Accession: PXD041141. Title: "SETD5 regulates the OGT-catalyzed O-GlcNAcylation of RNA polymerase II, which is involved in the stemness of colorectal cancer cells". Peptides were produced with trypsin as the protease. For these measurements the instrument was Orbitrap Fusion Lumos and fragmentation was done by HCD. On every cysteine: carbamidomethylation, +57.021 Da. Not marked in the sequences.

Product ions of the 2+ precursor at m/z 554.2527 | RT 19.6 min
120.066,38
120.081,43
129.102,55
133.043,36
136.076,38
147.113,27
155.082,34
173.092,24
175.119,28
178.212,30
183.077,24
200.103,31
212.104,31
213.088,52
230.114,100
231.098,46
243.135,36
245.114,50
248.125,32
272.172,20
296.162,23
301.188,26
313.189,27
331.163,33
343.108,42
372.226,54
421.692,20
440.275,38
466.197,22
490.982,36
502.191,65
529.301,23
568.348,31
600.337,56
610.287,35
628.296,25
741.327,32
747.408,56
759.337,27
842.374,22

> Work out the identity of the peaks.
y1 = 120.066; y2 = 248.125; b2 = 200.103; b3 = 313.189; b6 = 628.296; b7 = 759.337; y2-H2O = 230.114; y2-NH3 = 231.098; y3-H2O = 331.163; b2-NH3 = 183.077; b3-NH3 = 296.162; b6-H2O = 610.287; b7-H2O = 741.327; b8-H2O = 842.374

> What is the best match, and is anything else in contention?
QALEEGMTQT, probability 0.99

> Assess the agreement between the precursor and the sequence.
We calculate m/z 554.2530, so the error is -0.5 ppm.